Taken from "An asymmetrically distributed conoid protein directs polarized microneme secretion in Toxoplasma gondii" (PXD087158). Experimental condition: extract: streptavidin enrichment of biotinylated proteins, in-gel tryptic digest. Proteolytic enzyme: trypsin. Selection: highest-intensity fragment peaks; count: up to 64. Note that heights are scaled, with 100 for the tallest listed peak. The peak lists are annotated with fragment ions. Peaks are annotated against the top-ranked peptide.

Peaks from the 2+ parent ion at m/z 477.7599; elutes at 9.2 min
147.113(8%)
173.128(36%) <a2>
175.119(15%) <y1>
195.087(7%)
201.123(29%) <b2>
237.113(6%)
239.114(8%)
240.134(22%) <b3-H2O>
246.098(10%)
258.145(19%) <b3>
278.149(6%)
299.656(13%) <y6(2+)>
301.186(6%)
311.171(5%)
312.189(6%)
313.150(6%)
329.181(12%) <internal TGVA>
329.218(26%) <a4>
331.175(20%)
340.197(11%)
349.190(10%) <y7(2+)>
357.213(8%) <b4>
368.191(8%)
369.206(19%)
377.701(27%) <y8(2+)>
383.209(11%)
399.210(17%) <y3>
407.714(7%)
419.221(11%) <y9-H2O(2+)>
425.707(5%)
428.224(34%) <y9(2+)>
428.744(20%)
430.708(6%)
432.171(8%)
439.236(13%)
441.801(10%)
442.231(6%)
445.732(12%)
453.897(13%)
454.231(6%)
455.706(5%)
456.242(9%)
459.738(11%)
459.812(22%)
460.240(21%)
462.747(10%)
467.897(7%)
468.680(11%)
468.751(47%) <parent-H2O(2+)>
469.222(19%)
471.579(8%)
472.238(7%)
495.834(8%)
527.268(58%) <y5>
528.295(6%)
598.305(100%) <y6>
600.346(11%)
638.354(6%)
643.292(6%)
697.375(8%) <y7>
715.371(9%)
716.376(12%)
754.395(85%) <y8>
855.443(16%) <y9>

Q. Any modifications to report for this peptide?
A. Negative.

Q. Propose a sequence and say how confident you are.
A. VTGVAGASHR, probability 0.99